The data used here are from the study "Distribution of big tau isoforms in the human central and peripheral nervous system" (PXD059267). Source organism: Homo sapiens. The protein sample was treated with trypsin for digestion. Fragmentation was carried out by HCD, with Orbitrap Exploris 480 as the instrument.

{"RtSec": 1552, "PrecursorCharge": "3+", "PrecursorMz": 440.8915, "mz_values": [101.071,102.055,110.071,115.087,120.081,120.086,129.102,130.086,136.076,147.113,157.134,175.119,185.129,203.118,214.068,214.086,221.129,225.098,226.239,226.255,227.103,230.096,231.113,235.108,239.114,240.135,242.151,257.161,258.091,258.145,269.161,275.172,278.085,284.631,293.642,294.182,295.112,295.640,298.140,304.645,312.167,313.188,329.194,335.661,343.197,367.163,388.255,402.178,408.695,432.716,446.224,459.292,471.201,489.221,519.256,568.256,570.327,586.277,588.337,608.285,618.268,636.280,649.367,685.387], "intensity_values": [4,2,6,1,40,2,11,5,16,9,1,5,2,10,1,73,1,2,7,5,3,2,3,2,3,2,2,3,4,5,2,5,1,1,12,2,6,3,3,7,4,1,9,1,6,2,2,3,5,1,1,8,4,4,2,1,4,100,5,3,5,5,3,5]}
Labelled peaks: 147.113 = y1 +K, 275.172 = y2 +Q, 388.255 = y3 +L, 459.292 = y4 +A, 588.337 = y5 +E, 685.387 = y6 +P, 343.197 = y6²⁺, 402.178 = b3 +YTH, 636.280 = b5 +SF, 129.102 = y1-H2O, 130.086 = y1-NH3, 257.161 = y2-H2O, 258.145 = y2-NH3, 570.327 = y5-H2O, 471.201 = b4-H2O, 618.268 = b5-H2O, 608.285 = a5, 298.140 = int. PEA, 313.188 = int. ALQ, 101.071 = immonium Q, 102.055 = immonium E, 110.071 = immonium H, 120.081 = immonium F, 136.076 = immonium Y
Sequences that fit:
#1 YTHSFPEALQK (99%)
Modified residues: none | Elemental formula: C61H89N15O18 | Theoretical neutral mass: 1319.6510 Da | Mass error: +1.3 ppm | Intensity explained: 35% | Backbone bonds with an ion: 7 of 10 | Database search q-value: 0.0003 | Protein: NAD kinase 2, mitochondrial (NADK2, Q4G0N4) | Location: 198-208 | Species: Homo sapiens | Measured neutral mass: 1319.653 Da | Order not shown by the fragments: Y1-H3, S4-F5